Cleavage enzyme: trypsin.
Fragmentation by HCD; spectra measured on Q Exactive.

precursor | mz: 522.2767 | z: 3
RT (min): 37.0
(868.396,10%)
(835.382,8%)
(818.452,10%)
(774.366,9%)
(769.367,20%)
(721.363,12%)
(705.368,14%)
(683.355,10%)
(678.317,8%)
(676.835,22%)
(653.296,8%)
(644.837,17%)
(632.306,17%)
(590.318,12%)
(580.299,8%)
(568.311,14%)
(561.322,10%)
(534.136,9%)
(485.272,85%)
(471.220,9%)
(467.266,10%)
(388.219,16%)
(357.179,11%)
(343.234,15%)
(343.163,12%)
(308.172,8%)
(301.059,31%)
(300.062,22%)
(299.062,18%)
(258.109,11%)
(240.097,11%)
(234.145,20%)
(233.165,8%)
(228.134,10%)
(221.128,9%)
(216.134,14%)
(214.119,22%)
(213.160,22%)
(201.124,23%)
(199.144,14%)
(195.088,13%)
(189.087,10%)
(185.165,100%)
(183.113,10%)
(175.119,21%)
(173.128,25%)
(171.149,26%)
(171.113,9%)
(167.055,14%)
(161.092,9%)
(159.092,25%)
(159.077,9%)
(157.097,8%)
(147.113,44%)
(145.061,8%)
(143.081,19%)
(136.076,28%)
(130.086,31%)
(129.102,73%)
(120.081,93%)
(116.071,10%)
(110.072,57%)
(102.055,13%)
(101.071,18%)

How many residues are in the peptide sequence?
It contains 15 residues.

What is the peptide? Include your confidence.
VLGGVEQIHM[Oxidation]PPGSK
Reliability: 98%
Lower-ranked matches: nothing close

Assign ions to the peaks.
a2 185.165
y5 485.272
y1-H2O 129.102
imm H 110.072
y1 147.113
y1-NH3 130.086
int(GGV) 214.119
b2 213.160
y13++ 676.835
y7 769.367
y2 234.145
imm Q 101.071
y6 632.306
y13-CH4SO++ 644.837
y4 388.219
y6-CH4SO 568.311
y7-CH4SO 705.368
y2-H2O 216.134
imm E 102.055
int(GGVE) 343.163
int(VEQ) 357.179
y8-CH4SO 818.452
int(LGG) 228.134
b9++ 467.266
b11-H2O++ 580.299

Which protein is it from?
rRNA 2'-O-methyltransferase fibrillarin (Fib, Q9W1V3), residues 173 to 187.